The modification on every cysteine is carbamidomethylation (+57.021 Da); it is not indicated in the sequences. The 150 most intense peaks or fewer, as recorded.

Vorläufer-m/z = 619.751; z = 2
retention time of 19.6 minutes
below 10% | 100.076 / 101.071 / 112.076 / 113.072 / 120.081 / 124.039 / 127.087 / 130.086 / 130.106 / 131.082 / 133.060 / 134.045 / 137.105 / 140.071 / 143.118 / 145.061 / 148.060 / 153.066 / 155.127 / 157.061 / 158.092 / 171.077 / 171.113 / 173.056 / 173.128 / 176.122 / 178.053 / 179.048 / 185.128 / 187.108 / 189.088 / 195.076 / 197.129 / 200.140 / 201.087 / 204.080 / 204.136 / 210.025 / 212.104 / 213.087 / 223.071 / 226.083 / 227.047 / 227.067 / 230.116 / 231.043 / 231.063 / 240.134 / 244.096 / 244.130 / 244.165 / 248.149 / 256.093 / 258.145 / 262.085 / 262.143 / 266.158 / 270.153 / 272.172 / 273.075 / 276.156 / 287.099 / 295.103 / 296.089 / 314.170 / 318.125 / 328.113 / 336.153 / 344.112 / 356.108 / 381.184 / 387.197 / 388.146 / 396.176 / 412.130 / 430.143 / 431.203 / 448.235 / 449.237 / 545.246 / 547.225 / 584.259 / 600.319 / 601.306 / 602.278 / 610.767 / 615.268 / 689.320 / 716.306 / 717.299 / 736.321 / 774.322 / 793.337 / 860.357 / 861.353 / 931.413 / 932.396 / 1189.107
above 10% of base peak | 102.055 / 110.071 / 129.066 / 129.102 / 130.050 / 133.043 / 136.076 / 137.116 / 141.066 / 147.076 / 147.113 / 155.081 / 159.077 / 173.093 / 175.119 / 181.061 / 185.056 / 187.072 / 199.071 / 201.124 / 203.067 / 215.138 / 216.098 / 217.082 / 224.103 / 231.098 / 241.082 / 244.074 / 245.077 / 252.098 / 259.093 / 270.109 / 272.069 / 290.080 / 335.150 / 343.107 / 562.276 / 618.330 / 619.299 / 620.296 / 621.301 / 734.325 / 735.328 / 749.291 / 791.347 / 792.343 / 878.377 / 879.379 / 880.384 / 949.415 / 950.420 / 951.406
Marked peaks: 175.119 -> y_1+ +R, 335.150 -> y_2+ +C, 448.235 -> y_3+ +L, 562.276 -> y_4+ +N, 734.325 -> y_6+ +N(deam)G, 791.347 -> y_7+ +G, 396.176 -> y_7++, 878.377 -> y_8+ +S, 949.415 -> y_9+ +A, 290.080 -> b_2+ +EC, 158.092 -> y_1-NH3+, 318.125 -> y_2-NH3+, 431.203 -> y_3-NH3+, 545.246 -> y_4-NH3+, 717.299 -> y_6-NH3+, 774.322 -> y_7-NH3+, 861.353 -> y_8-NH3+, 931.413 -> y_9-H2O+, 932.396 -> y_9-NH3+, 272.069 -> b_2-H2O+, 343.107 -> b_3-H2O+, 430.143 -> b_4-H2O+, 102.055 -> a_1+, 262.085 -> a_2+, 131.082 -> internal AS-CO, 141.066 -> internal AS-H2O, 145.061 -> internal SG, 159.077 -> internal AS, 173.056 -> internal GN(deam), 216.098 -> internal ASG, 287.099 -> internal N(deam)GN, 133.043 -> C(cam) immonium, 176.122 -> y_1+ M+1, 273.075 -> b_2-H2O+ M+1, 336.153 -> y_2+ M+1, 344.112 -> b_3-H2O+ M+1, 449.237 -> y_3+ M+1, 735.328 -> y_6+ M+1, 792.343 -> y_7+ M+1, 879.379 -> y_8+ M+1, 880.384 -> y_8+ M+2, 950.420 -> y_9+ M+1
ID: ECASGN(deam)GNLCR - strong
Modified residues: deamidation on N6; Explained intensity: 42%; Cleavages seen: 8 of 10; Species: Homo sapiens; Order taken from the database: E1-C2, N6-G7

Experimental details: The sample was sourced from Homo sapiens. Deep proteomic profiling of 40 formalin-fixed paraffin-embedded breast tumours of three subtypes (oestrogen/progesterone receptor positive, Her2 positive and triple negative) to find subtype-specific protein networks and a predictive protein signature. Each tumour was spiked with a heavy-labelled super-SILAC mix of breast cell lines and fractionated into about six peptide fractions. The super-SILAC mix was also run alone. Fragmentation method: HCD.